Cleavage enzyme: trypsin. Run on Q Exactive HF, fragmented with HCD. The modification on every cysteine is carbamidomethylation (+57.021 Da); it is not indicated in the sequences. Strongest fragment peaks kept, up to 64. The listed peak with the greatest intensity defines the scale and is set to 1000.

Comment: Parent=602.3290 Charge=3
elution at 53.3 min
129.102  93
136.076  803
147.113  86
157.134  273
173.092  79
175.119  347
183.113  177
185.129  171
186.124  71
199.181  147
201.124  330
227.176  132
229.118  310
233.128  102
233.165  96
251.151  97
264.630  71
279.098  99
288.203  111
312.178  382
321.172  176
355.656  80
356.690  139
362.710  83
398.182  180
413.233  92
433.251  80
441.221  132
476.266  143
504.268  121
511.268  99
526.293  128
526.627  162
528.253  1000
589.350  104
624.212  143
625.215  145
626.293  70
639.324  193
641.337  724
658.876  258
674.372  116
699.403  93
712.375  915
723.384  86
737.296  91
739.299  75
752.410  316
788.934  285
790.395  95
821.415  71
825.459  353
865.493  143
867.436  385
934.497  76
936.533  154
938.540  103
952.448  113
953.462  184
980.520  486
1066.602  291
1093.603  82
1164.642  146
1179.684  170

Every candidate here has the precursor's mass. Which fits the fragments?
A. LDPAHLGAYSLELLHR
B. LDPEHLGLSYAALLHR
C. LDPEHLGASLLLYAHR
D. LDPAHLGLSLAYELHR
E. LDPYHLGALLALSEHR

E, namely LDPYHLGALLALSEHR.

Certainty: 99%
Identified fragments:
136.076 → imm Y
157.134 → internal-AL-CO
175.119 → y1
185.129 → internal-AL
199.181 → internal-LL-CO
201.124 → a2
227.176 → internal-LL
229.118 → b2
251.151 → internal-HL
264.630 → y4++
312.178 → y2
321.172 → y5++
356.690 → y6++
398.182 → internal-PYH
413.233 → y7++
441.221 → y3
511.268 → internal-PYHL
526.293 → y14+++
526.627 → y14+++ 13C
528.253 → y4
626.293 → b5
639.324 → internal-PYHLGA
641.337 → y5
658.876 → y12++
712.375 → y6
788.934 → y14++
825.459 → y7
867.436 → b8
938.540 → y8
980.520 → b9
1066.602 → y10
1093.603 → b10
1164.642 → b11
1179.684 → y11